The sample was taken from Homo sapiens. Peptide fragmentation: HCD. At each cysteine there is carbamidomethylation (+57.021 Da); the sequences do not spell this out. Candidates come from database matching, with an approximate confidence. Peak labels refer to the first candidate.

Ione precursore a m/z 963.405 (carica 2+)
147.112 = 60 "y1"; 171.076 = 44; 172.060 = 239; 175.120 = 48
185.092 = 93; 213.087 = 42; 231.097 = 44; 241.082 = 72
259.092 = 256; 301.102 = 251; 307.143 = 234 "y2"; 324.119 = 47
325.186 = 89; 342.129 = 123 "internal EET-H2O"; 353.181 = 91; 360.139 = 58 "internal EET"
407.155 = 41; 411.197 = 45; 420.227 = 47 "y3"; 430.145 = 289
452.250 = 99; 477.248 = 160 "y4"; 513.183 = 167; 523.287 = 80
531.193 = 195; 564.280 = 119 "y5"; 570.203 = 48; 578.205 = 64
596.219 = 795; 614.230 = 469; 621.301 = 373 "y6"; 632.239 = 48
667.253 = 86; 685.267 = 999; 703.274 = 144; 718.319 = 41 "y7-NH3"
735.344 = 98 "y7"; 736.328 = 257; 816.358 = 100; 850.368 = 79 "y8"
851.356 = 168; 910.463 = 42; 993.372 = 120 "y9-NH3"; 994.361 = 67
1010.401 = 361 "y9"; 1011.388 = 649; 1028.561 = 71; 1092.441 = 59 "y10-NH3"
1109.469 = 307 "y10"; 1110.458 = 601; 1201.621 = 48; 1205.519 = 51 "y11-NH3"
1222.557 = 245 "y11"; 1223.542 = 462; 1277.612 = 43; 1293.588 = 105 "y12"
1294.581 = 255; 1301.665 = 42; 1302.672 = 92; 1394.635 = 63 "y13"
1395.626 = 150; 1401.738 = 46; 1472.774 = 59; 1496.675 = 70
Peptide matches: {"[Carbamyl]-EEETTALVCDNGSGLCK": "fairly high, 90%"}
PTMs: carbamylation on the N-terminus
Intensity explained: 25%
Bond coverage: 13 of 16
Source protein: Actin, gamma-enteric smooth muscle (ACTG2, P63267)
Taxon: Homo sapiens
Precursor neutral mass: 1924.795 Da
Residues the ladder does not order: E1-T4